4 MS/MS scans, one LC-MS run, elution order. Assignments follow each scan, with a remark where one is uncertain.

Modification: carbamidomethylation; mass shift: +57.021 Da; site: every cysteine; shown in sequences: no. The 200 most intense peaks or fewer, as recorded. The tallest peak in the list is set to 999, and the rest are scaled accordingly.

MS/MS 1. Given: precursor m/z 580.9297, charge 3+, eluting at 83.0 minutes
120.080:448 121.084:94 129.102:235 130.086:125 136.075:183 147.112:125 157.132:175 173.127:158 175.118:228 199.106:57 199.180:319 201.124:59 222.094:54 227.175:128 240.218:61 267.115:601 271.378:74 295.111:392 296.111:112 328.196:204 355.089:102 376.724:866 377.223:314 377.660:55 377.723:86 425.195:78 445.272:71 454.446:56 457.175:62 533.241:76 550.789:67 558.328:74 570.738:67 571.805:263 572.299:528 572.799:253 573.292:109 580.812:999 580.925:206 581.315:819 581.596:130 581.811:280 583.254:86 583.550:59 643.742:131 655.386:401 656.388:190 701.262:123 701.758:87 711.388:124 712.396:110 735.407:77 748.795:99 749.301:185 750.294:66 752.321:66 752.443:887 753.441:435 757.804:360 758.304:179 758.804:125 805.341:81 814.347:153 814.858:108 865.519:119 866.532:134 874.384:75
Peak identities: 175.118 y1 +R, 874.384 y6, 643.742 y9++ +MKD(+37.95), 701.262 y10++ +D, 757.804 y11++ +L, 814.347 y12++ +I, 227.175 b2 +II, 748.795 y11-H2O++, 805.341 y12-H2O++, 425.195 b7-H2O++, 199.180 a2, 580.925 precursor+++, 136.075 immonium Y, 701.758 y10++ M+1, 758.304 y11++ M+1, 758.804 y11++ M+2
Putative peptide: IILDMKDQYYNMR plus a calcium ion in place of two protons (+37.947 Da), site not determined
Confidence: good, 90%

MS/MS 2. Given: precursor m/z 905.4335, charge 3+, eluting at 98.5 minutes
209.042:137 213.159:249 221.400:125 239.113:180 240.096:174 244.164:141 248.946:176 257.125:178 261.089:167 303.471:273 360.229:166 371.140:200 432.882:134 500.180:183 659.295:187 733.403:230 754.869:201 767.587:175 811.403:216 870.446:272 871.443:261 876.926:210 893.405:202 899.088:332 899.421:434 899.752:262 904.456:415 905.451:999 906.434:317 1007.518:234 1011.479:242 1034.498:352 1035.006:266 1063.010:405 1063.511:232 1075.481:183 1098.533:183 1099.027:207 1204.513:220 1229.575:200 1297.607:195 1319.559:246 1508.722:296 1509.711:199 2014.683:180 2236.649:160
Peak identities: 733.403 y6, 870.446 y7 +H, 1007.518 y8 +H, 1508.722 y13, 754.869 y13++, 811.403 y14++ +I, 876.926 y15++ +M, 1034.498 y18++ +PAF, 1063.010 y19++ +G, 1098.533 y20++ +A, 257.125 b2 +QQ, 239.113 b2-H2O, 240.096 b2-NH3, 371.140 b3-NH3, 500.180 b4-NH3, 899.088 precursor-NH3+++, 261.089 int(ME), 871.443 y7 M+1, 899.421 precursor-NH3+++ M+1, 899.752 precursor-NH3+++ M+2, 1035.006 y18++ M+1, 1063.511 y19++ M+1, 1099.027 y20++ M+1
Putative peptide: QQMEAGPAFMITGEDVHHITNVMR isolated at M+2
Confidence: good, 90%
Formula: C115H182N34O36S3
Monoisotopic mass: 2711.2618 Da
Explained intensity: 51%

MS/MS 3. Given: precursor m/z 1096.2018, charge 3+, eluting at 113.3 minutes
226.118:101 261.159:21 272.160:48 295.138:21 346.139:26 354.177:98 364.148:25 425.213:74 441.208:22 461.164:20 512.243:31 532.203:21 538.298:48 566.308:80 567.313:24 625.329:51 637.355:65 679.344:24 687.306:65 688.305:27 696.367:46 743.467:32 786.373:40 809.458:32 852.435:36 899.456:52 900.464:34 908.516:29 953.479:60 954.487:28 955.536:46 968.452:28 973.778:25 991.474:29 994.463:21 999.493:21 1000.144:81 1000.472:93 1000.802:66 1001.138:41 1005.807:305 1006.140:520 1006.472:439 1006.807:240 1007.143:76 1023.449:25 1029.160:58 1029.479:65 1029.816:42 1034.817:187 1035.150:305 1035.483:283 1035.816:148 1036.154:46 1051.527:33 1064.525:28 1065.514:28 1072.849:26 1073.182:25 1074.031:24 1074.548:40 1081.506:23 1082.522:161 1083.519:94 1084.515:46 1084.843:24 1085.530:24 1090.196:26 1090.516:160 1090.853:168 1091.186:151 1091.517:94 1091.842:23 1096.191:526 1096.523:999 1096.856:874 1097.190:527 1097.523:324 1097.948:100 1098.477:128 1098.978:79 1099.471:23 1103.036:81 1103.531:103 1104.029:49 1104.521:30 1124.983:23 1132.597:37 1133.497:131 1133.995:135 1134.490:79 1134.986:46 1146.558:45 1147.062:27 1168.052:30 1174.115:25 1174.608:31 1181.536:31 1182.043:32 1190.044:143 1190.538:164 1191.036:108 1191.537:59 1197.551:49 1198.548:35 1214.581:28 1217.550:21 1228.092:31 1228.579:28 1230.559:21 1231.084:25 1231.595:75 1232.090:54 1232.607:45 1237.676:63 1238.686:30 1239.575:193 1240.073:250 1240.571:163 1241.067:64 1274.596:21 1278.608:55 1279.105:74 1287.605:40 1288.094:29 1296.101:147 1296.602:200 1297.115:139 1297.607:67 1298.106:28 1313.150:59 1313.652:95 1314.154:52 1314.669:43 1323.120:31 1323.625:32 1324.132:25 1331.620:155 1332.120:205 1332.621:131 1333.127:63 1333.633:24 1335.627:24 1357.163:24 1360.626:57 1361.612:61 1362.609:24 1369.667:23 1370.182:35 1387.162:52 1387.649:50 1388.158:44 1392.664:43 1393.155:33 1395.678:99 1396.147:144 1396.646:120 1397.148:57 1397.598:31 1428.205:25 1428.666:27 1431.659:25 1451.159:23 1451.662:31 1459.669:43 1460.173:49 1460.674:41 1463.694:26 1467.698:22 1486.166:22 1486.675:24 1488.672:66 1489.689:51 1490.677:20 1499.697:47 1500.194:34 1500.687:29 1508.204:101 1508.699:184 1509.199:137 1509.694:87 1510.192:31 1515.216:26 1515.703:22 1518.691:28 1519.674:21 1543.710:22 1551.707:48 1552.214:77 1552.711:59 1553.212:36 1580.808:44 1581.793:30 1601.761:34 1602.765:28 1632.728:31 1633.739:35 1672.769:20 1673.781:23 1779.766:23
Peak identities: no ion series assigned
Putative peptide: unknown

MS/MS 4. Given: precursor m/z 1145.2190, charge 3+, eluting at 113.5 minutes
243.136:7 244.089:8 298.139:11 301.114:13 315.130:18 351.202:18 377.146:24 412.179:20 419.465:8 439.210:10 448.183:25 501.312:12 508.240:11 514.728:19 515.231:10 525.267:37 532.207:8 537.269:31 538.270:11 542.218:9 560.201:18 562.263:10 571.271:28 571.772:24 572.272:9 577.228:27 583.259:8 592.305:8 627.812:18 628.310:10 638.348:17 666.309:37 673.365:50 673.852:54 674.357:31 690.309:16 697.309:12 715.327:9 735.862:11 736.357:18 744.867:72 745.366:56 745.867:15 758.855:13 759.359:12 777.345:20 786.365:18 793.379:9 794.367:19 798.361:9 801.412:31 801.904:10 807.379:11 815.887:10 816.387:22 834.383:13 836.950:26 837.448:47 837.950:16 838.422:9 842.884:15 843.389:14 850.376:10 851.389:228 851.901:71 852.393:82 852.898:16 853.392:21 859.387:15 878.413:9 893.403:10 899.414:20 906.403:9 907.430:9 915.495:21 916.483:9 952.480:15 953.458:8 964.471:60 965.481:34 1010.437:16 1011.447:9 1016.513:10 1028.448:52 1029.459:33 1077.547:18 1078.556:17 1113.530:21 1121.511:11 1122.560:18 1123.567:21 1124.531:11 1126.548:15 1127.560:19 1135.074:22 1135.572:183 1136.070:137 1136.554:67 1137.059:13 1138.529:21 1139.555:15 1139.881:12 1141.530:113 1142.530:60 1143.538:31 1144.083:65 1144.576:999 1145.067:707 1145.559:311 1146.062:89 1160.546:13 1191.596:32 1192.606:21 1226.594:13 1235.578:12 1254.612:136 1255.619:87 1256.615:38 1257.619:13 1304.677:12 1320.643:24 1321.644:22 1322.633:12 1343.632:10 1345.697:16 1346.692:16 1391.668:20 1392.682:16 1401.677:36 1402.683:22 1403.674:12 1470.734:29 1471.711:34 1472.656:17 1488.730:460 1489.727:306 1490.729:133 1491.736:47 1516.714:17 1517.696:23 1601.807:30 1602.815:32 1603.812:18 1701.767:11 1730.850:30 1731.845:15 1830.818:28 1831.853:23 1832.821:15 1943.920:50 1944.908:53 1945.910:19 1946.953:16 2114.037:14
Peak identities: 351.202 y3 +GFK, 537.269 y5 +GE, 666.309 y6 +E, 794.367 y7 +Q, 851.389 y8 +G, 964.471 y9 +L, 1077.547 y10 +L, 1191.596 y11 +N, 1320.643 y12 +E, 1391.668 y13 +A, 1488.730 y14 +P, 744.867 y14++, 1601.807 y15 +I, 801.412 y15++, 1730.850 y16 +E, 439.210 b4, 583.259 b6 +GS, 697.309 b7 +N, 798.361 b8 +T, 899.414 b9 +T, 1028.448 b10 +E, 514.728 b10++, 1141.530 b11 +L, 571.271 b11++, 1254.612 b12 +I, 627.812 b12++, 1401.677 b13 +F, 1516.714 b14 +D, 758.855 b14++, 815.887 b15++ +N, 1701.767 b16 +A, 1830.818 b17 +E, 1943.920 b18 +I, 777.345 y7-NH3, 1470.734 y14-H2O, 1471.711 y14-NH3, 735.862 y14-H2O++, 736.357 y14-NH3++, 1010.437 b10-H2O, 562.263 b11-H2O++, 807.379 b15-NH3++, 842.884 b16-NH3++, 1113.530 a11, 1138.529 precursor-H2O+++, 298.139 int(PAE), 301.114 int(DNA), 315.130 int(NAE), 377.146 int(FDN), 412.179 int(PAEN), 448.183 int(FDNA), 525.267 int(PAENL), 638.348 int(PAENLL), 515.231 b10++ M+1, 538.270 y5 M+1, 571.772 b11++ M+1, 572.272 b11++ M+2, 628.310 b12++ M+1, 745.366 y14++ M+1, 745.867 y14++ M+2, 759.359 b14++ M+1, 816.387 b15++ M+1, 843.389 b16-NH3++ M+1, 852.393 y8 M+1, 853.392 y8 M+2, 965.481 y9 M+1, 1011.447 b10-H2O M+1, 1029.459 b10 M+1, 1078.556 y10 M+1, 1142.530 b11 M+1, 1143.538 b11 M+2, 1192.606 y11 M+1, 1255.619 b12 M+1, 1256.615 b12 M+2, 1257.619 b12 M+3, 1321.644 y12 M+1, 1392.682 y13 M+1, 1402.683 b13 M+1, 1403.674 b13 M+2, 1489.727 y14 M+1, 1490.729 y14 M+2, 1491.736 y14 M+3, 1602.815 y15 M+1, 1603.812 y15 M+2, 1731.845 y16 M+1, 1944.908 b18 M+1, 1945.910 b18 M+2
Putative peptide: MGLHGSNTTELIFDNAEIPAENLLGQEGEGFK isolated at M+2
Confidence: firm, 99%
Formula: C149H231N39O52S
Monoisotopic mass: 3430.6351 Da
Explained intensity: 49%

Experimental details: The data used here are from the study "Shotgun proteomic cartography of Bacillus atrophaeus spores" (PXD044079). Taxon: Bacillus atrophaeus ATCC 9372. Sample conditions: strain: ATCC 9372; material: spores; extract: SDS-PAGE single band, trypsin digest. Proteolysis: trypsin. Instrument of acquisition: Q Exactive HF.